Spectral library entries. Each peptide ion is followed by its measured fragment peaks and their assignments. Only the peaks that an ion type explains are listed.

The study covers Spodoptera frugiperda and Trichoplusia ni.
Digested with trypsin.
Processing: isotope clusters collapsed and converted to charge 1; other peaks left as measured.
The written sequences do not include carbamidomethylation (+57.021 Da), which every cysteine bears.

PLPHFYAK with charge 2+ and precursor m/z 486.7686
  762.394 / 100 "y6"
  183.149 / 82 "a2"
  235.119 / 36 "PH internal"
  381.700 / 26 "y6²⁺"
  528.282 / 26 "y4"
  211.144 / 21 "b2"
  147.113 / 11 "y1"
  665.344 / 11 "y5"
  136.075 / 10 "Imm-Y"
  129.102 / 10 "y1-H2O"
  218.150 / 10 "y2"
  130.086 / 8 "y1-NH3"
  545.254 / 8 "PHFY internal"
  120.081 / 4 "Imm-F"
  381.214 / 3 "y3"
  438.243 / 3 "y7²⁺"
ID confidence: high, 99%

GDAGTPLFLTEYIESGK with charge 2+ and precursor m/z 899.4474
  1396.736 / 100 "y12"
  1186.599 / 78 "y10"
  926.447 / 50 "y8"
  1039.530 / 48 "y9"
  696.357 / 29 "y6"
  358.213 / 24 "PLF internal"
  384.151 / 23 "b5-H2O"
  211.144 / 23 "PL internal"
  183.149 / 21 "PL-CO internal"
  420.208 / 20 "y4"
  1299.678 / 19 "y11"
  291.166 / 18 "y3"
  825.399 / 15 "y7"
  533.292 / 14 "y5"
  701.389 / 14 "PLFLTE internal"
  159.077 / 10 "GT internal"
  244.093 / 9 "b3"
  471.300 / 9 "PLFL internal"
  256.093 / 8 "ESG-H2O internal"
  274.104 / 7 "ESG internal"
  507.248 / 7 "LTEY internal"
  204.133 / 7 "y2"
  212.103 / 6 "AGT-H2O internal"
  283.103 / 6 "b4-H2O"
  230.114 / 6 "AGT internal"
  594.293 / 5 "b7-H2O"
  698.871 / 3 "y12²⁺"
  394.161 / 3 "TEY internal"
ID confidence: high, 99%